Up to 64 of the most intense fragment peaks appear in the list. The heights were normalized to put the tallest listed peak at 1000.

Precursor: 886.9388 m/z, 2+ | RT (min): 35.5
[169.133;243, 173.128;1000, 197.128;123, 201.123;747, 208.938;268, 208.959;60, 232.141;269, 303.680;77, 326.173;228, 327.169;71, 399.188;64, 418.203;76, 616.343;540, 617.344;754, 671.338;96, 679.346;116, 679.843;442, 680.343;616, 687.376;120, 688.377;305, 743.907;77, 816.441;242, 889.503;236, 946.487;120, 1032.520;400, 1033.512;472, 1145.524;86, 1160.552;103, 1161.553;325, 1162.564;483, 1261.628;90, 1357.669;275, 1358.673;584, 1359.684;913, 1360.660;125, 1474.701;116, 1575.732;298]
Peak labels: {"173.13": "a2", "201.12": "b2", "616.34": "y6", "232.14": "y2", "326.17": "internal PVE", "687.38": "y7", "1160.55": "y11", "399.19": "b4-H2O"}
Proposed sequence: TVTDPVESEQAPSSLGR (probable)
Modifications: none; Molecular formula: C73H121N21O30; Theoretical neutral mass: 1771.8588 Da; Precursor mass error: +2.4 ppm; Share of listed intensity explained: 28%; Neutral mass: 1771.863 Da; Stretches of unproven order: T1-V2, T3-V6, E7-Q10, P12-L15, G16-R17

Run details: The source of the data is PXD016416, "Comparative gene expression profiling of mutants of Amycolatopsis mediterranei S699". The biological material was derived from Amycolatopsis mediterranei S699. Sample details: material: cells. Digest: trypsin. Tandem mass spectra were obtained on Q Exactive.